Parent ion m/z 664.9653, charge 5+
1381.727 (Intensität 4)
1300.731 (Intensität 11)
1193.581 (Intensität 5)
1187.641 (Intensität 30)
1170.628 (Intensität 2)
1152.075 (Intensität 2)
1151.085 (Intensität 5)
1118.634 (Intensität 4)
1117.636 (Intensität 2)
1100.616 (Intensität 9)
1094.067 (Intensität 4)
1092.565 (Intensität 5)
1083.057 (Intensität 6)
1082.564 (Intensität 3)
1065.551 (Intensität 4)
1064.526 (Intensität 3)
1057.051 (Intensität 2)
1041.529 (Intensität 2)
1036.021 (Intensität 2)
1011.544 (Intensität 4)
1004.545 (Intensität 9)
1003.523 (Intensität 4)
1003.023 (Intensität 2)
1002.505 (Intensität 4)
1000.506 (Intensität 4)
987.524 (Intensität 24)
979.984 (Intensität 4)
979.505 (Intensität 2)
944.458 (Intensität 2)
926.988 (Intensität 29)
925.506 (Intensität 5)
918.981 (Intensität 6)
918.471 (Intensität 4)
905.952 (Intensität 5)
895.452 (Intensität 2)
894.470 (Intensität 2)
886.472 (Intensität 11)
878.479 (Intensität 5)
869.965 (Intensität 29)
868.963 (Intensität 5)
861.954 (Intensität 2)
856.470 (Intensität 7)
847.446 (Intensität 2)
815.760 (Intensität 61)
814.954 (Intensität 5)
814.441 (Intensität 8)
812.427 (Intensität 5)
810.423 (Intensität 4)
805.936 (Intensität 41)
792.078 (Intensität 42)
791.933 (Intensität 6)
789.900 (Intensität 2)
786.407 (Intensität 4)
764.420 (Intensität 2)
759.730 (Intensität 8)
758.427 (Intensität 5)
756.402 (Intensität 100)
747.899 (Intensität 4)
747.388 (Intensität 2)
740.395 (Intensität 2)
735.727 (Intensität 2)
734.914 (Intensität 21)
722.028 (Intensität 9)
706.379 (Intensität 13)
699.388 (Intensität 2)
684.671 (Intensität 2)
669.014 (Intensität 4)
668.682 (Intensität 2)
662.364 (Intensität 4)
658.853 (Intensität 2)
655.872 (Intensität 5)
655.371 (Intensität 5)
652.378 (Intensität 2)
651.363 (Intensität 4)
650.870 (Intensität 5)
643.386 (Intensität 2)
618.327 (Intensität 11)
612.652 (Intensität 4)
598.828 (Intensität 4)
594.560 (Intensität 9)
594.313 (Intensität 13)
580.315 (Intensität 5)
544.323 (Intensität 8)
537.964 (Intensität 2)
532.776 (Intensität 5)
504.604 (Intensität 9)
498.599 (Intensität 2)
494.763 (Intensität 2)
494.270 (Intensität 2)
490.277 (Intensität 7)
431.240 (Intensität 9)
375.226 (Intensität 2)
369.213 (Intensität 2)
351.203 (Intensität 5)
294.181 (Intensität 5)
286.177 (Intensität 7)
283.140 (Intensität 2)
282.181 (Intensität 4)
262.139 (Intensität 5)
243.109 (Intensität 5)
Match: HRELYLRVELSDVQNPAISITENVLHFK (confidence 90%)
Modifications: none
From protein: Very-long-chain (3R)-3-hydroxyacyl-CoA dehydratase 3 (HACD3, Q9P035)
Stretches of unproven order: H1-E9, S11-D12, P16-A17, E22-N23, F27-K28
Peak identities: 243.109 is int(QN) | 282.181 is int(PAI) | 283.140 is int(NPA) | 294.181 is y2 | 369.213 is int(PAIS) | 431.240 is y3 | 490.277 is y13^3+ | 494.270 is y8^2+ | 504.604 is b12^3+ | 544.323 is y4 | 580.315 is b14^3+ | 598.828 is b9^2+ | 618.327 is b15^3+ | 643.386 is y5 | 650.870 is y11^2+ | 655.371 is b10^2+ | 655.872 is b10^2+ M+1 | 734.914 is y13^2+ | 747.388 is b12-H2O^2+ | 747.899 is b12-NH3^2+ | 756.402 is b12^2+ | 791.933 is y14^2+ | 805.936 is b13^2+ | 847.446 is y15-NH3^2+ | 869.965 is b14^2+ | 886.472 is y7 | 918.471 is b15-NH3^2+ | 926.988 is b15^2+ | 987.524 is y8 | 1002.505 is b17-NH3^2+ | 1100.616 is y9 | 1170.628 is y10-NH3 | 1187.641 is y10 | 1300.731 is y11

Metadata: Source organism: Homo sapiens. Sample conditions: strain: U2OS; treatment: untreated; time: 0 h; extract: His10-SUMO-2 conjugate purification (denaturing). Digestion enzyme: trypsin. Fragmentation by HCD.